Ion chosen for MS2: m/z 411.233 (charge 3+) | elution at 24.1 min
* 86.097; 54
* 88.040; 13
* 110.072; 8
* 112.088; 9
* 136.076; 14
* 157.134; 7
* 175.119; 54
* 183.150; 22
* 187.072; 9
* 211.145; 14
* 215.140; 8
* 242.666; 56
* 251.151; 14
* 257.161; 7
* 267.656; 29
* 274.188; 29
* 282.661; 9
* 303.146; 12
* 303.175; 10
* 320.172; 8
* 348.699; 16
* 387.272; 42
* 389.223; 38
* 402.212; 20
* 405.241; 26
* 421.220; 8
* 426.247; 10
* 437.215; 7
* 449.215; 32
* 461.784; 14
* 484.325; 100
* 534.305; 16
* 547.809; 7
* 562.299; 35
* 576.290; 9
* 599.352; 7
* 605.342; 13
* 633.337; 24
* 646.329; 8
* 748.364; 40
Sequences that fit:
  YREIADPLVR | 99%
Chemical formula: C55H90N16O16 | Theoretical neutral mass: 1230.6721 Da | Matched intensity: 72% | Bond coverage: 8 of 9 | From protein: 5-methyltetrahydropteroyltriglutamate--homocysteine methyltransferase (metE, A0A0S4KPR4) | Organism: Candidatus Nitrospira | Observed mass: 1230.677 Da
Peak assignments:
- 86.097: imm L/I
- 88.040: imm D
- 112.088: imm R-NH3
- 136.076: imm Y
- 175.119: y(1)+
- 183.150: internal PL-CO
- 187.072: internal AD
- 211.145: internal PL
- 242.666: y(4)++
- 257.161: y(2)-NH3+
- 274.188: y(2)+
- 303.146: b(2)-NH3+
- 320.172: b(2)+
- 387.272: y(3)+
- 421.220: a(3)+
- 449.215: b(3)+
- 484.325: y(4)+
- 534.305: a(4)+
- 562.299: b(4)+
- 599.352: y(5)+
- 605.342: a(5)+
- 633.337: b(5)+
- 748.364: b(6)+

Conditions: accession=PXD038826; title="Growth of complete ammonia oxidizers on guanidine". Biological source: Candidatus Nitrospira inopinata. Digestion protease: trypsin. MS/MS on Q Exactive HF, fragmentation by HCD.